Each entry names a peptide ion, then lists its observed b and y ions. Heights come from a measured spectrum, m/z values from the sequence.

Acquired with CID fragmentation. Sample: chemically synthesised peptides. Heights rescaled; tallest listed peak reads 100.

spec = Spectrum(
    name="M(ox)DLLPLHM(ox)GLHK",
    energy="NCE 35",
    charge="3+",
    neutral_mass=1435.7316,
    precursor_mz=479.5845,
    data=[(147.113,3,"y1"),(199.132,7,"y3++"),(227.642,2,"y4++"),(263.070,25,"b2"),(284.172,9,"y2"),(301.160,1,"y5++"),(369.689,16,"y6++"),(376.154,43,"b3"),(397.256,5,"y3"),(418.720,8,"b7++"),(426.231,7,"y7++"),(454.277,6,"y4"),(474.758,9,"y8++"),(489.238,10,"b4"),(520.749,1,"b9++"),(531.300,100,"y9++"),(577.291,1,"b10++"),(586.291,2,"b5"),(587.842,94,"y10++"),(601.313,8,"y5"),(645.820,49,"b11++"),(699.375,2,"b6"),(738.372,8,"y6"),(836.433,1,"b7"),(851.456,1,"y7"),(948.508,2,"y8"),(1040.490,1,"b9"),(1061.592,1,"y9"),(1153.574,1,"b10")]
)

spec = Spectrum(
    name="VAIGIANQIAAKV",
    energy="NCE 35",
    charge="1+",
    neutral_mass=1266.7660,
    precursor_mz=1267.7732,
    data=[(388.255,1,"y4"),(454.302,5,"b5"),(501.340,4,"y5"),(525.340,10,"b6"),(629.398,14,"y6"),(639.382,14,"b7"),(743.441,28,"y7"),(767.441,70,"b8"),(814.478,28,"y8"),(880.525,86,"b9"),(927.562,9,"y9"),(951.562,52,"b10"),(984.584,55,"y10"),(1022.599,100,"b11"),(1097.668,48,"y11"),(1150.694,39,"b12"),(1168.705,42,"y12")]
)

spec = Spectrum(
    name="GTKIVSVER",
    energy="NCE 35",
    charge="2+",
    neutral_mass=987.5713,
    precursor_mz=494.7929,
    data=[(159.076,1,"b2"),(175.119,6,"y1"),(250.166,1,"b5++"),(287.171,11,"b3"),(293.682,1,"b6++"),(295.169,1,"y5++"),(304.162,4,"y2"),(343.216,1,"b7++"),(400.255,44,"b4"),(403.230,6,"y3"),(407.737,1,"b8++"),(415.758,47,"y7++"),(466.282,3,"y8++"),(490.262,21,"y4"),(499.324,1,"b5"),(586.356,3,"b6"),(589.330,100,"y5"),(685.424,2,"b7"),(702.414,67,"y6"),(814.467,3,"b8"),(830.509,4,"y7")]
)

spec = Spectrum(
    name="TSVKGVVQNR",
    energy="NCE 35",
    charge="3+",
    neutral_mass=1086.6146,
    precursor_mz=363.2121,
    data=[(145.085,1,"y2++"),(175.119,3,"y1"),(189.087,21,"b2"),(209.114,6,"y3++"),(237.140,1,"b5++"),(258.648,21,"y4++"),(286.674,2,"b6++"),(288.155,1,"b3"),(289.162,15,"y2"),(308.182,1,"y5++"),(336.208,13,"b7++"),(336.693,15,"y6++"),(400.237,20,"b8++"),(400.741,20,"y7++"),(417.220,54,"y3"),(450.275,100,"y8++"),(473.272,1,"b5"),(493.791,35,"y9++"),(516.289,9,"y4"),(572.340,23,"b6"),(615.357,1,"y5"),(671.409,4,"b7"),(672.379,5,"y6")]
)

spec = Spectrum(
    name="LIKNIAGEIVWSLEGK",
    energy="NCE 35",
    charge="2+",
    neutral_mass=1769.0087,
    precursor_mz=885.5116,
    data=[(333.177,3,"y3"),(355.270,2,"b3"),(420.253,1,"b8++"),(446.261,3,"y4"),(466.266,1,"y8++"),(469.313,12,"b4"),(526.329,1,"b10++"),(530.787,1,"y9++"),(533.293,16,"y5"),(559.298,1,"y10++"),(582.397,18,"b5"),(619.369,1,"b11++"),(651.359,1,"y12++"),(653.434,16,"b6"),(708.380,2,"y13++"),(710.456,5,"b7"),(719.372,32,"y6"),(719.427,32,"b13++"),(772.428,100,"y14++"),(783.948,1,"b14++"),(812.459,2,"b15++"),(818.441,22,"y7"),(828.970,10,"y15++"),(839.499,10,"b8"),(931.525,18,"y8"),(952.583,10,"b9"),(1051.651,18,"b10"),(1060.567,11,"y9"),(1117.589,59,"y10"),(1188.626,89,"y11"),(1237.730,12,"b11"),(1301.710,22,"y12"),(1324.762,4,"b12"),(1415.753,38,"y13"),(1437.846,4,"b13"),(1543.848,3,"y14"),(1566.889,7,"b14"),(1623.911,1,"b15"),(1656.932,1,"y15")]
)

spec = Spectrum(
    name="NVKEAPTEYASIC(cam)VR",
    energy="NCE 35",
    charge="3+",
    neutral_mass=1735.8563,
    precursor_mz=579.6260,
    data=[(175.119,3,"y1"),(214.119,3,"b2"),(236.132,1,"b4++"),(274.155,4,"y4++"),(274.187,4,"y2"),(317.671,1,"y5++"),(320.177,2,"b6++"),(342.214,3,"b3"),(353.189,4,"y6++"),(434.218,35,"y3"),(435.222,25,"b8++"),(471.256,5,"b4"),(499.242,4,"y8++"),(516.753,23,"b9++"),(542.293,15,"b5"),(547.302,25,"y4"),(549.766,5,"y9++"),(552.272,100,"b10++"),(595.788,26,"b11++"),(598.292,5,"y10++"),(633.811,3,"y11++"),(634.334,62,"y5"),(639.346,1,"b6"),(652.330,15,"b12++"),(698.332,2,"y12++"),(705.371,19,"y6"),(732.345,13,"b13++"),(740.394,3,"b7"),(762.380,8,"y13++"),(781.880,28,"b14++"),(811.914,2,"y14++"),(868.435,7,"y7"),(869.436,20,"b8"),(997.477,1,"y8"),(1032.500,3,"b9"),(1098.525,1,"y9"),(1103.537,1,"b10")]
)

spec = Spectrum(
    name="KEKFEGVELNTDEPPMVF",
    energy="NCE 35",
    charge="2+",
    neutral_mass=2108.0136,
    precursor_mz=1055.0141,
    data=[(386.240,1,"b3"),(396.195,1,"y3"),(493.248,5,"y4"),(533.308,1,"b4"),(590.301,61,"y5"),(638.333,3,"b11++"),(662.351,6,"b5"),(695.846,2,"b12++"),(719.343,7,"y6"),(719.372,7,"b6"),(760.367,1,"b13++"),(808.894,2,"b14++"),(818.441,18,"b7"),(834.370,2,"y7"),(857.420,1,"b15++"),(922.940,26,"b16++"),(926.445,1,"y16++"),(935.418,1,"y8"),(947.483,14,"b8"),(972.475,100,"b17++"),(990.967,3,"y17++"),(1060.567,3,"b9"),(1162.545,3,"y10"),(1174.610,8,"b10"),(1275.658,5,"b11"),(1291.588,5,"y11"),(1390.656,46,"y12"),(1390.685,46,"b12"),(1447.677,4,"y13"),(1519.728,64,"b13"),(1576.720,1,"y14"),(1616.780,5,"b14"),(1723.788,2,"y15"),(1844.874,1,"b16"),(1851.883,2,"y16"),(1943.942,1,"b17"),(1980.926,1,"y17")]
)

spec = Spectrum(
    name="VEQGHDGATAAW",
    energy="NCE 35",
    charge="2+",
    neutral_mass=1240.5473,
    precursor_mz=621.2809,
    data=[(205.097,30,"y1"),(229.118,3,"b2"),(276.134,25,"y2"),(347.171,5,"y3"),(357.177,2,"b3"),(362.156,1,"b7++"),(397.675,1,"b8++"),(414.198,1,"b4"),(448.199,8,"b9++"),(448.219,8,"y4"),(483.717,24,"b10++"),(507.225,8,"y10++"),(519.236,67,"b11++"),(519.256,67,"y5"),(551.257,2,"b5"),(571.747,1,"y11++"),(576.278,3,"y6"),(666.284,2,"b6"),(691.305,1,"y7"),(723.306,2,"b7"),(794.343,15,"b8"),(828.363,1,"y8"),(885.385,3,"y9"),(895.390,14,"b9"),(966.428,41,"b10"),(1013.444,5,"y10"),(1037.465,100,"b11")]
)

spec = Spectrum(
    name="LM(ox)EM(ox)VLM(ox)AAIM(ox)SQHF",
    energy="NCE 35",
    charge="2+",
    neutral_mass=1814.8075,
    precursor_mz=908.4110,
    data=[(261.127,1,"b2"),(303.145,11,"y2"),(390.169,5,"b3"),(425.200,1,"y7++"),(431.204,3,"y3"),(518.236,33,"y4"),(534.236,1,"y9++"),(537.205,9,"b4"),(590.778,2,"y10++"),(636.273,21,"b5"),(640.312,1,"y11++"),(665.271,100,"y5"),(713.830,2,"y12++"),(749.357,22,"b6"),(778.351,82,"y13++"),(778.355,82,"y6"),(825.872,22,"b14++"),(849.392,66,"y7"),(851.869,7,"y14++"),(896.393,13,"b7"),(920.429,54,"y8"),(967.430,24,"b8"),(1038.467,38,"b9"),(1067.465,77,"y9"),(1151.551,49,"b10"),(1180.549,72,"y10"),(1279.617,22,"y11"),(1298.586,29,"b11"),(1385.618,4,"b12"),(1426.653,9,"y12"),(1513.677,6,"b13"),(1555.695,17,"y13")]
)